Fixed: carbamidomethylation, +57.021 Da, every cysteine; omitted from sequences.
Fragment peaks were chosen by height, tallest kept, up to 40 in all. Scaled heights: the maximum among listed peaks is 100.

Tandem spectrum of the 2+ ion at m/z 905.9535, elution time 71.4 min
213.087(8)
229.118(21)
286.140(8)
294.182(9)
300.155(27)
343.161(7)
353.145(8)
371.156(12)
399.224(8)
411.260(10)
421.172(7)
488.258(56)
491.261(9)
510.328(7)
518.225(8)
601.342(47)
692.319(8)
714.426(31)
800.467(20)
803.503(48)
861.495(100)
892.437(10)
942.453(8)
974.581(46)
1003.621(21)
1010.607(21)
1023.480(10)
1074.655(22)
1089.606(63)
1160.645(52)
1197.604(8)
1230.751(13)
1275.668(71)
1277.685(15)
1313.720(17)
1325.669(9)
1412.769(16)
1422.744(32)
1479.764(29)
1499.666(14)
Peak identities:
- 488.258: y5
- 601.342: y6 +I
- 714.426: y7 +I
- 861.495: y8 +F
- 974.581: y9 +I
- 1089.606: y10 +D
- 1160.645: y11 +A
- 1275.668: y12 +D
- 1422.744: y13 +F
- 1479.764: y14 +G
- 213.087: b2-H2O
- 371.156: b4-H2O
- 518.225: b5-H2O
- 300.155: int(ADI)
- 421.172: int(TGFD)
Call: ETTGFDADIFIIGANAR, secure, 99%
Chemical formula: C80H123N21O27
Calculated mass: 1809.8897 Da
Precursor error: +1.5 ppm
Bonds covered: 10 of 16
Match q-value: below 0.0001
Measured neutral mass: 1809.892 Da
Another precursor seems to contribute: IDVDKQQDLAAQYGVASIPTIVVFK/3 at m/z 906.83, with b2 229.118, y2 294.182, y7 803.503, b8 942.453, y9 1003.621, y10 1074.655, y12 1230.751, b12 1325.669

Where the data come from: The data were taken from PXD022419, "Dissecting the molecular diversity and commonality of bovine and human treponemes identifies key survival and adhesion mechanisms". Cleavage enzyme: trypsin. Instrument | Q Exactive.